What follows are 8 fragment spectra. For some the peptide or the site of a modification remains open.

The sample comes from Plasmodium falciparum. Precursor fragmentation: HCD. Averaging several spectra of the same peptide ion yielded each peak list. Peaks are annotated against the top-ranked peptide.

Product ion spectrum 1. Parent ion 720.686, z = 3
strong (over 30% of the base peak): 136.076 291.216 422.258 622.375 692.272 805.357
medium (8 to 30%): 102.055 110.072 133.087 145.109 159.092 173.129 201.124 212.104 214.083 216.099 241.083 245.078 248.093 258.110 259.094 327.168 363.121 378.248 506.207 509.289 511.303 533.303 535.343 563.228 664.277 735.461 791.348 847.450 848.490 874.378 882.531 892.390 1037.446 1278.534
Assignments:
y1 +K(+144.10)	291.216
y2 +M	422.258
y3 +I	535.343
y4 +S	622.375
y5 +L	735.461
y6 +F	882.531
b3 +(+144.10)-DMD	506.207
b4 +G	563.228
b5 +E	692.272
b6 +I	805.357
b7 +S	892.390
b10 +QEE	1278.534
b7-H2O	874.378
a5	664.277
IS-CO internal	173.129
IS internal	201.124
SQ internal	216.099
EE-H2O internal	241.083
QE internal	258.110
EE internal	259.094
Imm-E	102.055
cleaved tag	145.109
Leading candidate: (+144.10)-DMDGEISQEEFLSIMK(+144.10)
Probability correct: 0.99
Modifications: an iTRAQ 4-plex tag on the N-terminus and an iTRAQ 4-plex tag on K16; Order not shown by the fragments: D1-D3, Q8-E10

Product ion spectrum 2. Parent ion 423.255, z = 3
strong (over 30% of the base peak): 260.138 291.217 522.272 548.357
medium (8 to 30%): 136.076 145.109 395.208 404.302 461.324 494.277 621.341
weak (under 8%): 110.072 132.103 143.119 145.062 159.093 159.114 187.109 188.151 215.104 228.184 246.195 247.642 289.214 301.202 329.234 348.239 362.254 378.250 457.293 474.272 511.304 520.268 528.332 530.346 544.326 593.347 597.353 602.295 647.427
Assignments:
y1 +K(+144.10)	291.217
y2 +L	404.302
y3 +G	461.324
y4 +S	548.357
y5 +V	647.427
b1 +(+144.10)-D	260.138
b3 +YV	522.272
b4 +V	621.341
y4-H2O	530.346
a2	395.208
a3	494.277
a4	593.347
SG internal	145.062
VS-CO internal	159.114
VS internal	187.109
Imm-Y	136.076
cleaved tag	145.109
Leading candidate: (+144.10)-DYVVVSGLK(+144.10)
Probability correct: 0.99
Modifications: an iTRAQ 4-plex tag on the N-terminus and an iTRAQ 4-plex tag on K9; Order not shown by the fragments: Y2-V3

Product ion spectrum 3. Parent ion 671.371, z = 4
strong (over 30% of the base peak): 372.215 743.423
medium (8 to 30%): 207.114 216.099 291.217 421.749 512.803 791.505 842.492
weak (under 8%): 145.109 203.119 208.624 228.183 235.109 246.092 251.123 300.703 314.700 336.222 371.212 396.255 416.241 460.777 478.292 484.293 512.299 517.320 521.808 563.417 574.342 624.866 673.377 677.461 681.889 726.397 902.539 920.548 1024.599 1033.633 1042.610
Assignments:
y1 +K(+144.10)	291.217
y2 +K(+144.10)	563.417
y3 +N	677.461
y4 +N	791.505
y4^2	396.255
y5 +E	920.548
y5^2	460.777
y6 +L	1033.633
y6^2	517.320
y7^2 +N	574.342
y8^2 +T	624.866
y9^2 +N	681.889
b2 +(+144.10)-DR	416.241
b2^2	208.624
b4^2 +IV	314.700
b5 +D	743.423
b5^2	372.215
b6 +V	842.492
b6^2	421.749
b7^2 +I	478.292
b8 +S	1042.610
b8^2	521.808
y5-H2O	902.539
y9-NH3^2	673.377
b3-NH3	512.299
b5-NH3	726.397
b8-H2O	1024.599
b8-H2O^2	512.803
SF-CO internal	207.114
NT internal	216.099
SF internal	235.109
MN internal	246.092
RIVD internal	484.293
cleaved tag	145.109
Leading candidate: (+144.10)-DRIVDVISFMNTNLENNK(+144.10)K(+144.10)
Probability correct: 0.99
Modifications: an iTRAQ 4-plex tag on the N-terminus, an iTRAQ 4-plex tag on K18 and an iTRAQ 4-plex tag on K19; Order not shown by the fragments: D1-R2, I3-V4, F9-M10

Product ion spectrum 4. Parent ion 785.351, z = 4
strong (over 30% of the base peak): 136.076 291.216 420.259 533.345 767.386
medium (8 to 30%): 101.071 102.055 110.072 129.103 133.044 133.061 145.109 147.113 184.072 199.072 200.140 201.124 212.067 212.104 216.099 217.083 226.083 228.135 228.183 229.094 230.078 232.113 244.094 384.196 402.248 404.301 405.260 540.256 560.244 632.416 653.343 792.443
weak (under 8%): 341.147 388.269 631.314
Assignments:
y1 +K(+144.10)	291.216
y2 +E	420.259
y3 +I	533.345
y4 +V	632.416
y5 +C(+57.02)	792.443
b3 +(+144.10)-EEH	540.256
b4 +I	653.343
b5 +N	767.386
b5^2	384.196
y2-H2O	402.248
ES-H2O internal	199.072
IN-CO internal	200.140
NP internal	212.104
DQ-CO internal	216.099
ES internal	217.083
IN internal	228.135
DQ internal	244.094
Imm-Q	101.071
Imm-E	102.055
Imm-H	110.072
Imm-C(cam)	133.044
cleaved tag	145.109
Leading candidate: (+144.10)-EEHINPNGNLDDQEDS(+79.97)ESVC(+57.02)VIEK(+144.10)
Probability correct: 0.45
Other contenders: (+144.10)-EEHINPNGNLDDQEDSES(+79.97)VC(+57.02)VIEK(+144.10) (prob. 0.45)
Positional isomers that this scan does not fully resolve.

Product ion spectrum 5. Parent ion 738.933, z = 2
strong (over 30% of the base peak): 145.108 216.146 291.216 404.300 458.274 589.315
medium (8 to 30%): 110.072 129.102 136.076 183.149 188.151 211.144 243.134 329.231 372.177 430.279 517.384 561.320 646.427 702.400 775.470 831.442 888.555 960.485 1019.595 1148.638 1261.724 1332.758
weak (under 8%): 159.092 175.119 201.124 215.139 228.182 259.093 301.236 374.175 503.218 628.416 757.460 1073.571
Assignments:
y1 +K(+144.10)	291.216
y2 +L	404.300
y3 +L	517.384
y4 +E	646.427
y5 +E	775.470
y6 +I	888.555
y7 +M	1019.595
y8 +E	1148.638
y9 +L	1261.724
b1 +(+144.10)-A	216.146
b2 +L	329.231
b3 +E	458.274
b4 +M	589.315
b5 +I	702.400
b6 +E	831.442
b7 +E	960.485
b8 +L	1073.571
y4-H2O	628.416
y5-H2O	757.460
a1	188.151
a2	301.236
a3	430.279
a4	561.320
LE-CO internal	215.139
LE internal	243.134
EE internal	259.093
IEE internal	372.177
LEM internal	374.175
EMIE internal	503.218
cleaved tag	145.108
Leading candidate: (+144.10)-ALEMIEELLK(+144.10)
Probability correct: 0.99
Modifications: an iTRAQ 4-plex tag on the N-terminus and an iTRAQ 4-plex tag on K10; Order not shown by the fragments: none

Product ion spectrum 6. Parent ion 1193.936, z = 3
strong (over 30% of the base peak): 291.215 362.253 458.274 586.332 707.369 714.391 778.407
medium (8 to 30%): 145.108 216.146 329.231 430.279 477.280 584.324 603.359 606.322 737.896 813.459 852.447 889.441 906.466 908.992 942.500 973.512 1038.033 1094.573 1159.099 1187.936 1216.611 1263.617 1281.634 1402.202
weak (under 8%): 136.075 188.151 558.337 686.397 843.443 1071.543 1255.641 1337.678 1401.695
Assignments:
y1 +K(+144.10)	291.215
y2 +A	362.253
y3 +D	477.280
y4 +E	606.322
y5 +T	707.369
y6 +A	778.407
y7 +Q	906.466
y10 +DEL	1263.617
b1 +(+144.10)-A	216.146
b2 +L	329.231
b3 +E	458.274
b4 +Q	586.332
b5 +Q	714.391
b6 +V	813.459
b7 +E	942.500
b8 +E	1071.543
b10^2 +MK(+144.10)	737.896
b12^2 +TQ	852.447
b13^2 +L	908.992
b14^2 +E	973.512
b15^2 +E	1038.033
b16^2 +L	1094.573
b17^2 +E	1159.099
b18^2 +D	1216.611
b20^2 +EL	1337.678
b21^2 +Q	1401.695
y7-NH3	889.441
b12-H2O^2	843.443
a1	188.151
a3	430.279
a4	558.337
a5	686.397
p-H2O^3	1187.936
cleaved tag	145.108
b21^2 M+1	1402.202
Leading candidate: (+144.10)-ALEQQVEEMK(+144.10)TQLEELEDELQATEDAK(+144.10)
Probability correct: 0.99
Modifications: an iTRAQ 4-plex tag on the N-terminus, an iTRAQ 4-plex tag on K10 and an iTRAQ 4-plex tag on K27; Order not shown by the fragments: M9-K10, T11-Q12, E19-L20

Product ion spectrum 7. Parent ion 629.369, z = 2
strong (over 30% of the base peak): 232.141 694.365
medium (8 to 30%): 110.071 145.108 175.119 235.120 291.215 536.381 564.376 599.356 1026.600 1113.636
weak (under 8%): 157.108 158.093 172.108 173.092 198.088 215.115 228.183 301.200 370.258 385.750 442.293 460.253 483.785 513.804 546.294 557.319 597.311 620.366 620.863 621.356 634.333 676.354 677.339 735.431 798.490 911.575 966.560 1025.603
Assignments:
y1 +R	175.119
y2 +G	232.141
y4 +ID	460.253
y5 +H	597.311
y6 +P	694.365
y7 +K(+144.10)	966.560
y7^2	483.785
b2 +(+144.10)-FK(+144.10)	564.376
b4 +PH	798.490
b5 +I	911.575
b6 +D	1026.600
b6^2	513.804
y1-H2O	157.108
y1-NH3	158.093
y2-NH3	215.115
y6-H2O	676.354
y6-NH3	677.339
a2	536.381
p-H2O^2	620.366
p-NH3^2	620.863
PH internal	235.120
K(+144.10)P internal	370.258
Imm-H	110.071
cleaved tag	145.108
p-NH3^2 M+1	621.356
Leading candidate: (+144.10)-FK(+144.10)PHIDGR
Probability correct: 0.99
Modifications: an iTRAQ 4-plex tag on the N-terminus and an iTRAQ 4-plex tag on K2; Order not shown by the fragments: none

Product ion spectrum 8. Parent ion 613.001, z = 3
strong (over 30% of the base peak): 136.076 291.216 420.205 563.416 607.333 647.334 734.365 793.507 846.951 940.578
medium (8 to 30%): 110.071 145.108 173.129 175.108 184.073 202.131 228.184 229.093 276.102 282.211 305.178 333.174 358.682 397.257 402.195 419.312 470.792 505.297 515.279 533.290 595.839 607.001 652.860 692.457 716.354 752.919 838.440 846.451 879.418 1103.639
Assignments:
y1 +K(+144.10)	291.216
y2 +K(+144.10)	563.416
y2^2	282.211
y3 +E	692.457
y4 +T	793.507
y4^2	397.257
y5 +F	940.578
y5^2	470.792
y6 +Y	1103.639
y7^2 +S	595.839
y8^2 +N	652.860
y10^2 +SL	752.919
b1 +(+144.10)-G	202.131
b2 +M	333.174
b3 +S	420.205
b4 +L	533.290
b5 +N	647.334
b6 +S	734.365
b3-H2O	402.195
b4-H2O	515.279
b6-H2O	716.354
b7-H2O	879.418
a2	305.178
a4	505.297
p-H2O^3	607.001
p-NH3^3	607.333
Imm-Y	136.076
cleaved tag	145.108
Leading candidate: (+144.10)-GMSLNSYFTEK(+144.10)K(+144.10)
Probability correct: 0.99
Modifications: an iTRAQ 4-plex tag on the N-terminus, an iTRAQ 4-plex tag on K11 and an iTRAQ 4-plex tag on K12; Order not shown by the fragments: none